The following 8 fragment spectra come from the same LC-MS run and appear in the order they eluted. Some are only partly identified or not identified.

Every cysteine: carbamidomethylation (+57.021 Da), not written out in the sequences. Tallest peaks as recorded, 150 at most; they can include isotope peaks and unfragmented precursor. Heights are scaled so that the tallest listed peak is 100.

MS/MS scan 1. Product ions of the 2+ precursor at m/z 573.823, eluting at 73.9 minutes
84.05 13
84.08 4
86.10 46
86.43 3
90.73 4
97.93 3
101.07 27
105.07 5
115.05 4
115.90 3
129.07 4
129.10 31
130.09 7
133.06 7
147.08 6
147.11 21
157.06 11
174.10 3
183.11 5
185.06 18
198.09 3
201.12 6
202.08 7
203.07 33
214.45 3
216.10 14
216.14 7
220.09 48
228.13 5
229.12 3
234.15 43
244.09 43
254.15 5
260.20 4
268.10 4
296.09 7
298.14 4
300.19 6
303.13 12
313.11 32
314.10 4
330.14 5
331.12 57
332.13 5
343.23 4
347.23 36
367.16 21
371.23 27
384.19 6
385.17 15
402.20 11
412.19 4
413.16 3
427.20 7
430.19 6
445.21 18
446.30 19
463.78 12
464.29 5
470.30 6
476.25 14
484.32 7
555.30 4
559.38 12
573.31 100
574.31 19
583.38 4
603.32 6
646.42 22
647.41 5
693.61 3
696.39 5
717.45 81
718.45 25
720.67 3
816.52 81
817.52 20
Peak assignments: immonium Q-NH3 at 84.05, immonium K-NH3 at 84.08, immonium L/I at 86.10, immonium Q at 101.07, y1-H2O at 129.10, y1-NH3 at 130.09, y1 at 147.11, SL-H2O internal at 183.11, b2-H2O at 185.06, SL internal at 201.12, b2 at 203.07, N[+0.9840]Q-CO internal at 216.10, y2-H2O at 216.14, QV internal at 228.13, y2 at 234.15, N[+0.9840]Q internal at 244.09, SLV internal at 300.19, a3 at 303.13, b3-H2O at 313.11, b3-NH3 at 314.10, b3 at 331.12, b3 isotope at 332.13, y3 at 347.23, VASL internal at 371.23, a4 at 402.20, b4 at 430.19, y4 at 446.30, y9-H2O++ at 463.78, y9-H2O++ isotope at 464.29, y5 at 559.38, y6 at 646.42, y7 at 717.45, y7 isotope at 718.45, y8 at 816.52, y8 isotope at 817.52
Call: SN[+0.9840]QVASLVISK
How sure: 0.95
Chemical formula: C49H87N13O18
Species: Nematostella vectensis

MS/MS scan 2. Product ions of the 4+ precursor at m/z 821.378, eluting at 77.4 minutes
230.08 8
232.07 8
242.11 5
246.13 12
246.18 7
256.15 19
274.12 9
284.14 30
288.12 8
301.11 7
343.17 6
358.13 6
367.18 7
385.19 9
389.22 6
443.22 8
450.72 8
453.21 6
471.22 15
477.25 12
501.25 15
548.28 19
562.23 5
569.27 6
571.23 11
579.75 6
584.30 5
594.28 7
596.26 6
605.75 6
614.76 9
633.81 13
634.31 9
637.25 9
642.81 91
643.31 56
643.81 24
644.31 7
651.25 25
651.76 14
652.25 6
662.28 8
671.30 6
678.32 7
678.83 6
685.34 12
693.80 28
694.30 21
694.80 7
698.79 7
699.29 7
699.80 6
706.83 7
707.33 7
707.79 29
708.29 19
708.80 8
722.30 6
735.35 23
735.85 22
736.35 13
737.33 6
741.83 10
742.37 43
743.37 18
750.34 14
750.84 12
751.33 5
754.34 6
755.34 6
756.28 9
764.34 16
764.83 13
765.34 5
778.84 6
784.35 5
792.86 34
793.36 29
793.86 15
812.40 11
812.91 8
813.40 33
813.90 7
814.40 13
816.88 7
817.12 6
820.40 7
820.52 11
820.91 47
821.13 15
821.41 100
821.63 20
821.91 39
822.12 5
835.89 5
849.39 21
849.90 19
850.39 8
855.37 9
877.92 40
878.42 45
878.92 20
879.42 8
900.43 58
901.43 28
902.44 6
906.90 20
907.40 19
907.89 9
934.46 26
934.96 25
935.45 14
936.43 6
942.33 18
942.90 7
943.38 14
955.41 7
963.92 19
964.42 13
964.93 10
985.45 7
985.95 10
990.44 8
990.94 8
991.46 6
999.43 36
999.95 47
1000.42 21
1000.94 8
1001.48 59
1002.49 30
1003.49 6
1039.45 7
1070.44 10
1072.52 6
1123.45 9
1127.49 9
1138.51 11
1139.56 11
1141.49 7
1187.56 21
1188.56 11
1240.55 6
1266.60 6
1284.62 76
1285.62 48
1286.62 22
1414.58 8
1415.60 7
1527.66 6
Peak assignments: DGG internal at 230.08, AC internal at 232.07, CI-CO internal at 246.13, y2 at 246.18, PW-CO internal at 256.15, CI internal at 274.12, PW internal at 284.14, b3 at 288.12, DGGA internal at 301.11, y6++ at 343.17, PWT-H2O internal at 367.18, PWT internal at 385.19, y9++ at 450.72, y4 at 477.25, y10++ at 501.25, y5 at 548.28, b11-H2O++ at 562.23, b11++ at 571.23, y11++ at 594.28, y12-H2O++ at 633.81, y12-H2O++ isotope at 634.31, y12++ at 642.81, y12++ isotope at 643.31, y12++ 2nd isotope at 643.81, y12++ 3rd isotope at 644.31, b12++ at 651.25, b12++ isotope at 651.76, b12++ 2nd isotope at 652.25, y13++ at 678.32, y13++ isotope at 678.83, y6 at 685.34, b13-H2O++ at 698.79, b13-NH3++ at 699.29, y14++ at 706.83, y14++ isotope at 707.33, b13++ at 707.79, b13++ isotope at 708.29, b13++ 2nd isotope at 708.80, y15++ at 735.35, y15++ isotope at 735.85, y15++ 2nd isotope at 736.35, y7 at 742.37, y7 isotope at 743.37, b14-H2O++ at 755.34, b7 at 756.28, b14++ at 764.34, b14++ isotope at 764.83, b14++ 2nd isotope at 765.34, y16-NH3++ at 784.35, y8 at 813.40, y8 isotope at 814.40, prec-NH3++++ at 816.88, prec-NH3++++ isotope at 817.12, prec++++ at 821.13, b16++ at 849.39, b16++ isotope at 849.90, y18++ at 877.92, y18++ isotope at 878.42, y18++ 2nd isotope at 878.92, y18++ 3rd isotope at 879.42, y9 at 900.43, y9 isotope at 901.43, y9 2nd isotope at 902.44, b17++ at 906.90, b17++ isotope at 907.40, y19++ at 934.46, y19++ isotope at 934.96, y19++ 2nd isotope at 935.45, b9 at 942.33, b19-NH3++ at 955.41, b19++ at 963.92, b19++ isotope at 964.42, b19++ 2nd isotope at 964.93, b20-H2O++ at 990.44, b20-H2O++ isotope at 990.94, b20++ at 999.43, y10 at 1001.48, y10 isotope at 1002.49, y10 2nd isotope at 1003.49, b21-NH3++ at 1039.45, b10 at 1070.44, b11-H2O at 1123.45, y11 at 1187.56, y11 isotope at 1188.56, y12-H2O at 1266.60, y12 at 1284.62, y12 isotope at 1285.62, y12 2nd isotope at 1286.62, b13 at 1414.58, b14 at 1527.66
Call: DATGNCHADKACIIGLDGGAPWTSAGHACAVK as its M+1 isotope
How sure: 0.99
Chemical formula: C136H213N43O46S3
Species: Nematostella vectensis

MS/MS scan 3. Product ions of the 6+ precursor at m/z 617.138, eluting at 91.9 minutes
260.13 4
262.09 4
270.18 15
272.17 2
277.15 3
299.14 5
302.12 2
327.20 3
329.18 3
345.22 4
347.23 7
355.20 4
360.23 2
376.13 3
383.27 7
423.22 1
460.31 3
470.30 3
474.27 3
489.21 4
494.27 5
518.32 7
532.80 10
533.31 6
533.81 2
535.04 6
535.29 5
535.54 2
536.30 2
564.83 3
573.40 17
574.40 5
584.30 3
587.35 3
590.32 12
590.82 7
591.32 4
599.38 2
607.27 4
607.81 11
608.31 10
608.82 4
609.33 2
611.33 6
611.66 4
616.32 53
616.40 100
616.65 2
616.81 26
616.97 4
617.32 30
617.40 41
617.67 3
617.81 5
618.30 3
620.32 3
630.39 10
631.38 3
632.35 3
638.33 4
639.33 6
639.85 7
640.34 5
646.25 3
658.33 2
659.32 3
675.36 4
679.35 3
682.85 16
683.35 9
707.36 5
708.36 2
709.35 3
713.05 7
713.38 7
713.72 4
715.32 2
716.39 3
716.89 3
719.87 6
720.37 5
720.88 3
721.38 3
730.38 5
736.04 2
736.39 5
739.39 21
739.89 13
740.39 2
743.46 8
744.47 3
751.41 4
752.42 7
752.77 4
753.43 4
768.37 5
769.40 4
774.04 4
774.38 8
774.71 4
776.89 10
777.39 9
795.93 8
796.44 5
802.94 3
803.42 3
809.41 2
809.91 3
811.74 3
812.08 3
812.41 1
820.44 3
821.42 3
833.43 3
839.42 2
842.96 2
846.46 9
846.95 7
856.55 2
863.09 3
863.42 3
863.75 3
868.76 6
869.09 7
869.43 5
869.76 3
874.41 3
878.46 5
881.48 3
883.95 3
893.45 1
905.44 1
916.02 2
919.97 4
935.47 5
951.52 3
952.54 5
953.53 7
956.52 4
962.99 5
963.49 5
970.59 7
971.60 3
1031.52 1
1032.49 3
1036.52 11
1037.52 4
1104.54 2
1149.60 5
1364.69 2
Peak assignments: b3 at 360.23, y8++ at 532.80, y8++ isotope at 533.31, y8++ 2nd isotope at 533.81, y9++ at 590.32, y9++ isotope at 590.82, y9++ 2nd isotope at 591.32, prec^6 at 616.97, y10++ at 639.85, y11++ at 719.87, y11++ isotope at 720.37, y19+++ at 736.04, y12-NH3++ at 768.37, y20+++ at 774.38, y20+++ isotope at 774.71, y12++ at 776.89, y12++ isotope at 777.39, y13++ at 833.43, b8-H2O at 874.41, y14++ at 883.95, y16++ at 962.99, y16++ isotope at 963.49, y17++ at 1031.52
Call: VFLWDSGSTVGNLN[+0.9840]GSHSATINCVDYKPTRPFR as its M+1 isotope
How sure: 0.60
Next best: VFLWDSGSTVGNLNGSHSATINCVDYKPTRPFR as its M+2 isotope (confidence 0.15); VFLWDSGSTVGN[+0.9840]LNGSHSATINCVDYKPTRPFR as its M+1 isotope (confidence 0.10)
A deamidated peptide is hard to tell from a heavier isotope of the unmodified one.
Species: Nematostella vectensis

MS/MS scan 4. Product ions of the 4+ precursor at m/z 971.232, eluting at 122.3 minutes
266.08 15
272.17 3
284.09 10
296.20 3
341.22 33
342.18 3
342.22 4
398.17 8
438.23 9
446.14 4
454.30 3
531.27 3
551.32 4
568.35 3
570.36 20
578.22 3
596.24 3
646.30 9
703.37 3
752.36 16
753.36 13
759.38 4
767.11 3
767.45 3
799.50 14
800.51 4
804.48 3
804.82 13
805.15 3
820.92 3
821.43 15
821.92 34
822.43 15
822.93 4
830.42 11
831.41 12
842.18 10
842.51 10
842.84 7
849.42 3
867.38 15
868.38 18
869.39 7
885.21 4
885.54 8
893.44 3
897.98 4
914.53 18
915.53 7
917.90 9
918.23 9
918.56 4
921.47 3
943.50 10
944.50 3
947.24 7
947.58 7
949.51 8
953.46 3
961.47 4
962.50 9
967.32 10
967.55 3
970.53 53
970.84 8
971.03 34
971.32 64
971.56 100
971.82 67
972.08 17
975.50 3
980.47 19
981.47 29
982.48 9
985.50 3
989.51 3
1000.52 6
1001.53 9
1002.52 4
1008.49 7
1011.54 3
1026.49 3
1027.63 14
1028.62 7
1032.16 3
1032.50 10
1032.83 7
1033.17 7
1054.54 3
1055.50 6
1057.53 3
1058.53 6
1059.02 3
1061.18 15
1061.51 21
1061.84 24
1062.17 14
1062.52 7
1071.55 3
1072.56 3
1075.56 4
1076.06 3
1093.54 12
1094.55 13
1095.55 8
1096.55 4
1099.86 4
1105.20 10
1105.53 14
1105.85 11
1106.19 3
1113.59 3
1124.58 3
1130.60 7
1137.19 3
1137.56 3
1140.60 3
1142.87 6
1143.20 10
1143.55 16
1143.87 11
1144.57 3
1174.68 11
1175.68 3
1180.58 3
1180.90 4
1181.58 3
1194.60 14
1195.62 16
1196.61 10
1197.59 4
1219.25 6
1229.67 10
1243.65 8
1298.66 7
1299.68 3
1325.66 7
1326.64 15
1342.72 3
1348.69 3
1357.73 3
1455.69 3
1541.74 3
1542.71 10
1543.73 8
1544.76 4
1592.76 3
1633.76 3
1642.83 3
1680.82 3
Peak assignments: b3 at 341.22, NLN internal at 342.18, b3 isotope at 342.22, b4 at 454.30, b5-NH3 at 551.32, b5 at 568.35, y5 at 570.36, y7 at 799.50, y7 isotope at 800.51, y8 at 914.53, y8 isotope at 915.53, y17-NH3++ at 1002.52, y9 at 1027.63, y27+++ at 1032.16, y27+++ isotope at 1032.50, y27+++ 2nd isotope at 1032.83, y27+++ 3rd isotope at 1033.17, b10-H2O at 1055.50, y28+++ at 1061.18, y28+++ isotope at 1061.51, y28+++ 2nd isotope at 1061.84, y28+++ 3rd isotope at 1062.17, y30+++ at 1142.87, y30+++ isotope at 1143.20, y10 at 1174.68, y10 isotope at 1175.68, y31+++ at 1180.58, y31+++ isotope at 1180.90, y14 at 1680.82
Call: LLNLNMSGDDNDQETAKQVLEDDFFIDTKPNVLK as its M+2 isotope
How sure: 0.85
Next best: none of these (confidence 0.15)
Chemical formula: C168H267N43O60S
Species: Nematostella vectensis

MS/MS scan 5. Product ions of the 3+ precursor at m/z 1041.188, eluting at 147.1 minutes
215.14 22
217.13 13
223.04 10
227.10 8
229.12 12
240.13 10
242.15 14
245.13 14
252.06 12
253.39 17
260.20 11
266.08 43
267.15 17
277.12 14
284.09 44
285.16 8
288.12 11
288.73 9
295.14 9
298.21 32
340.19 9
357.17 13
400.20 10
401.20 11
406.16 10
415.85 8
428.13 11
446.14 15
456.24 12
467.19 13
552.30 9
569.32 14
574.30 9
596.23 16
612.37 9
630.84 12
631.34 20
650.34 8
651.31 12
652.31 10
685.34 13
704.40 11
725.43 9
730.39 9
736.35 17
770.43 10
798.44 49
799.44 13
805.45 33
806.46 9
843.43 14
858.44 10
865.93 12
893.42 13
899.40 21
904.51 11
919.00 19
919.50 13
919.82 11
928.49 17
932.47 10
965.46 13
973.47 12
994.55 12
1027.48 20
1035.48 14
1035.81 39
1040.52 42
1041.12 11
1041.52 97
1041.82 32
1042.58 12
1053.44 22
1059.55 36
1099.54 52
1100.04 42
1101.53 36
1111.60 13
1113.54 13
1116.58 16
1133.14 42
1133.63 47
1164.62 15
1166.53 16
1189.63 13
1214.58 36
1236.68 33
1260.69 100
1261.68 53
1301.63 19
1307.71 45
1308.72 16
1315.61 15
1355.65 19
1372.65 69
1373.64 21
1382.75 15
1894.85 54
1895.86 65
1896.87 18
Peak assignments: y2 at 260.20, b7 at 685.34, b8 at 798.44, b8 isotope at 799.44, b16-NH3++ at 865.93, y7 at 899.40, prec+++ at 1040.52, y9 at 1113.54, b11 at 1189.63, y10 at 1214.58, y11 at 1315.61, y12 at 1372.65, y12 isotope at 1373.64
Call: ADKEAGLIPFFLCATLGTTTLCSYDNLK as its M+2 isotope
How sure: 0.90
Chemical formula: C139H219N33O44S2
Species: Nematostella vectensis

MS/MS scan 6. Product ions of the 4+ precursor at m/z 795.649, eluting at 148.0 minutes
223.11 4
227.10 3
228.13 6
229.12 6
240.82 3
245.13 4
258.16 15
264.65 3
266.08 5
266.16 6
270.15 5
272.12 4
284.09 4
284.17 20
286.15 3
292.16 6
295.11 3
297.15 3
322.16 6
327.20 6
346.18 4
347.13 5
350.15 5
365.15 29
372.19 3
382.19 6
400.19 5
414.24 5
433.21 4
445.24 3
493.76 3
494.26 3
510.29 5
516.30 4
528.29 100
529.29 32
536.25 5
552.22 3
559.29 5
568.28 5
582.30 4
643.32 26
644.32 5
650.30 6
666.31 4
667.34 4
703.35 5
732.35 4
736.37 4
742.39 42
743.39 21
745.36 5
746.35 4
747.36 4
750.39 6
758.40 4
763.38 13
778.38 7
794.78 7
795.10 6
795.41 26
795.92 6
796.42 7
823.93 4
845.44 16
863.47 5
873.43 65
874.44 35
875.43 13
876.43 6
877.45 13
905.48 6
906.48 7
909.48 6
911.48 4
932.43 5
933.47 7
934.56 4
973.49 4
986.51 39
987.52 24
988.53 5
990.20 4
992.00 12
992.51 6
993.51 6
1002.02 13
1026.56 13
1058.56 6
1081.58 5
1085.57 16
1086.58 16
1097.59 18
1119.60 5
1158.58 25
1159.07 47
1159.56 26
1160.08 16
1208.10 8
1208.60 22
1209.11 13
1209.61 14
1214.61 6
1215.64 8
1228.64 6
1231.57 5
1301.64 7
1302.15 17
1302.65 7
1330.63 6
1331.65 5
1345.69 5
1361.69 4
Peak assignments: LN internal at 228.13, EV internal at 229.12, IM internal at 245.13, WV-CO internal at 258.16, y4++ at 264.65, y2-H2O at 266.16, y2 at 284.17, WV internal at 286.15, YK internal at 292.16, YW-CO internal at 322.16, b3 at 327.20, NSY-H2O internal at 347.13, YW internal at 350.15, NSY internal at 365.15, PFH internal at 382.19, b4 at 414.24, y8++ at 493.76, y8++ isotope at 494.26, y4 at 528.29, y4 isotope at 529.29, b5-H2O at 559.29, KYFE internal at 568.28, y5 at 643.32, y5 isotope at 644.32, y6 at 742.39, y6 isotope at 743.39, b6 at 763.38, y7 at 873.43, y7 isotope at 874.44, y8 at 986.51, y8 isotope at 987.52, y8 2nd isotope at 988.53, y9 at 1085.57, y9 isotope at 1086.58, y19++ at 1158.58, y19++ isotope at 1159.07, y20++ at 1208.10, y20++ isotope at 1208.60, y20++ 2nd isotope at 1209.11, y20++ 3rd isotope at 1209.61, y10 at 1214.61, b11-H2O at 1231.57, y11 at 1361.69
Call: VLNSYWVGQDSIYKYFEVIMVDPFHK as its M+2 isotope
How sure: 0.95
Next best: VLNSYWVGQ[+0.9840]DSIYKYFEVIMVDPFHK as its M+1 isotope (confidence 0.05)
A deamidated peptide is hard to tell from a heavier isotope of the unmodified one.
Chemical formula: C152H217N33O40S
Species: Nematostella vectensis

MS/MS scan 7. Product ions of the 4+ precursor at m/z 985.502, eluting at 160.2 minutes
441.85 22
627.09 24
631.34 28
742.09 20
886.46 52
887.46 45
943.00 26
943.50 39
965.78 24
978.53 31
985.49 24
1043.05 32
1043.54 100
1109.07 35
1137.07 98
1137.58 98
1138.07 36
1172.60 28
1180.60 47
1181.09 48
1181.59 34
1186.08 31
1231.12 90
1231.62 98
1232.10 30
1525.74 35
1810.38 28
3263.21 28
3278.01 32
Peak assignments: y6 at 631.34, y16++ at 886.46, y17++ at 943.00, y17++ isotope at 943.50, y18++ at 978.53, y19++ at 1043.05, y19++ isotope at 1043.54, y21++ at 1137.07, y21++ isotope at 1137.58, y21++ 2nd isotope at 1138.07, y22++ at 1180.60, y23++ at 1231.12, y23++ isotope at 1231.62, y28++ at 1525.74
Call: SITQEVQTIDTFLTSGMEALSTRPQTVEEIGEANLK as its M+2 isotope
How sure: 0.60
Next best: none of these (confidence 0.40)

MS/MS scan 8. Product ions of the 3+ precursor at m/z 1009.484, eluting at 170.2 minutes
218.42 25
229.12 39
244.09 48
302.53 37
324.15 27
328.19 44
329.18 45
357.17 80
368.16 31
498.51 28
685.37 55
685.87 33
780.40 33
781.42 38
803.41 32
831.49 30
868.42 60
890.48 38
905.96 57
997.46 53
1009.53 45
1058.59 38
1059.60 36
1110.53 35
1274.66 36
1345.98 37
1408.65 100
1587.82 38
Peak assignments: EGG internal at 244.09, IEGG internal at 357.17, y9 at 868.42, b9 at 890.48, y10 at 997.46, y11 at 1110.53, b12 at 1274.66, b15-H2O at 1587.82
Call: VPLFGFTGAPWTLMSYM[+15.9949]IEGGGSTNFTK as its M+1 isotope
How sure: 0.50
Next best: VPLFGFTGAPWTLM[+15.9949]SYMIEGGGSTNFTK as its M+1 isotope (confidence 0.10); none of these (confidence 0.40)
The doubt is over which residue is modified.

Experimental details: Sample from Nematostella vectensis. Eggs dejellied with cysteine; lysis in 8 M urea/ammonium bicarbonate, DTT/iodoacetamide, trypsin digestion, C18 StageTip desalting; nanoUHPLC 180-min gradient on 50 cm PepMap C18, Q Exactive Plus, data-dependent top-15 HCD. Digestion was done with trypsin. The fragments were produced by HCD.